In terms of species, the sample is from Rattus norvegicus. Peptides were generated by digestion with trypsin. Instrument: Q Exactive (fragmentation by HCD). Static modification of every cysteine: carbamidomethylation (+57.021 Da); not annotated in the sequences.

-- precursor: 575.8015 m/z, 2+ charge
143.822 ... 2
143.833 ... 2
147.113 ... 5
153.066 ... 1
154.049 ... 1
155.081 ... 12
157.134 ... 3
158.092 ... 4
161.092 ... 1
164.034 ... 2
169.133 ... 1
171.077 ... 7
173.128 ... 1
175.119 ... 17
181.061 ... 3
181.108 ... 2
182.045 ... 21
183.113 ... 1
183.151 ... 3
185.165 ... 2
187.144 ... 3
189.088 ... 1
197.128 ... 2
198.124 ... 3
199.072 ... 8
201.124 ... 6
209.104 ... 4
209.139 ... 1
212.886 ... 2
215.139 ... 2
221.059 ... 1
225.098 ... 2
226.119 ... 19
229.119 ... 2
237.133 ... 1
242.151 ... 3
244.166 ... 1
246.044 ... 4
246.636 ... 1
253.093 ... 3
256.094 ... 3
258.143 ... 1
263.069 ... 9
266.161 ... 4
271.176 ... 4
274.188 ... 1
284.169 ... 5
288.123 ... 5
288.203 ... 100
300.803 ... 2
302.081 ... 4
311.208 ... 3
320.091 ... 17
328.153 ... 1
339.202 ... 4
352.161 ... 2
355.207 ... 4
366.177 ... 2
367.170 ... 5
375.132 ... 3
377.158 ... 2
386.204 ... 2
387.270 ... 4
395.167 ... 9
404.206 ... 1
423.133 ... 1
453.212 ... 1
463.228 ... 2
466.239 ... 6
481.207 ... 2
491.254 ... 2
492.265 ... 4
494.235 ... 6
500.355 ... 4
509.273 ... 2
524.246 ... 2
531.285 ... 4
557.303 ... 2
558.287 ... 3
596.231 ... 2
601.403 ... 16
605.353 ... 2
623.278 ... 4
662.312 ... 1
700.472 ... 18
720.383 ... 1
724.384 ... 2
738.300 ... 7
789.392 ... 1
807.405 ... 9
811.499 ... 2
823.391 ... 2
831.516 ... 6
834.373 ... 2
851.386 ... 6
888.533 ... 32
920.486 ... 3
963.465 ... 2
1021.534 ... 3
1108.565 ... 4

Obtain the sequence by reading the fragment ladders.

Taking the precursor at m/z 575.8015 with its charge of 2+, we get a neutral mass of 1149.588 Da.

Beginning at water plus a proton (19.018), read the y ions from the C-terminus:
y1 175.119: +156.101 = R
y2 274.188: +99.069 = V
y3 387.270: +113.082 = L/I
y4 500.355: +113.085 = L/I
y5 601.403: +101.048 = T
y6 700.472: +99.069 = V
y7 831.516: +131.044 = M
y8 888.533: +57.017 = G
Last y -> MH+ (whole peptide): 262.06 = a gap, perhaps D + M(+15.99), or M + M

The b series goes from the N-terminus, and its starting value is a proton (1.007):
b2 263.069: +262.062 = a gap, perhaps D + M(+15.99), or M + M
b3 320.091: +57.022 = G

Combined: {262.062}GMVTLLVR. These steps give only the mass of each gap. Mass does not tell L from I, so L stands for either.

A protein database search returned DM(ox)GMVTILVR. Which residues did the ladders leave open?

DM(ox) accounts for the 262.062 gap (calc. 262.062).
Calculated mass 1149.589 Da; observed 1149.588 Da.

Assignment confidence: secure, 99%
Fragment assignments:
| m/z | ion |
|---|---|
| 158.09 | y1-NH3 |
| 175.12 | y1 |
| 199.07 | b2-CH4SO |
| 256.09 | b3-CH4SO |
| 263.07 | b2 |
| 274.19 | y2 |
| 302.08 | b3-H2O |
| 320.09 | b3 |
| 387.27 | y3 |
| 500.36 | y4 |
| 601.40 | y5 |
| 700.47 | y6 |
| 831.52 | y7 |
| 888.53 | y8 |